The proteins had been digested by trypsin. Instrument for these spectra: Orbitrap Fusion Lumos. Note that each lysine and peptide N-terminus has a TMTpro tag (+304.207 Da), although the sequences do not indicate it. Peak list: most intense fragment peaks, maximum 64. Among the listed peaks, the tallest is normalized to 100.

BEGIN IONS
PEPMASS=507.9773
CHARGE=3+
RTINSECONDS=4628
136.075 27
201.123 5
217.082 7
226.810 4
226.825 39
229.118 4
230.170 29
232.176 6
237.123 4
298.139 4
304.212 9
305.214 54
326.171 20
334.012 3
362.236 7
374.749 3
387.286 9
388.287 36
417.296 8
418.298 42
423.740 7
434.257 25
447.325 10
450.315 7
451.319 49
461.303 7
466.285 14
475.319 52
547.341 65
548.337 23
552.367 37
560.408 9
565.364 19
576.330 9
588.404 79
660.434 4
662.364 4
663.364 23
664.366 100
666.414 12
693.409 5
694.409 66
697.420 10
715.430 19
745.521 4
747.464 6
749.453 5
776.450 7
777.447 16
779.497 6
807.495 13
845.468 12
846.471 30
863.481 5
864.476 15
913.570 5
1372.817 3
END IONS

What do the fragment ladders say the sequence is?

Converting the precursor at m/z 507.9773 (3+) to neutral mass gives 1520.910 Da.

y series (read from the C-terminus; start 19.018, water plus a proton):
y1 451.319: +432.301 = K(+304.21)
y2 552.367: +101.048 = T
y3 715.430: +163.063 = Y
How far from the last y ion to MH+? 806.49 = unidentified residues

b ladder from the N-terminus, baseline proton = 1.007:
b1 434.257: +433.250 = E with the terminal +304.21
b2 547.341: +113.084 = L/I
b3 694.409: +147.068 = F
b4 807.495: +113.086 = L/I
MH+ - H2O - last b ion: 696.41 = unidentified residues

The spectrum is assigned to ELFIYTK, calculated mass 1520.910 Da. These steps cannot tell L from I.

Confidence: 0.98
Marked peaks:
136.075  Imm-Y
305.214  tag ion
434.257  b1
451.319  y1
547.341  b2
552.367  y2
666.414  a3
694.409  b3
697.420  y3-H2O
715.430  y3
779.497  a4
807.495  b4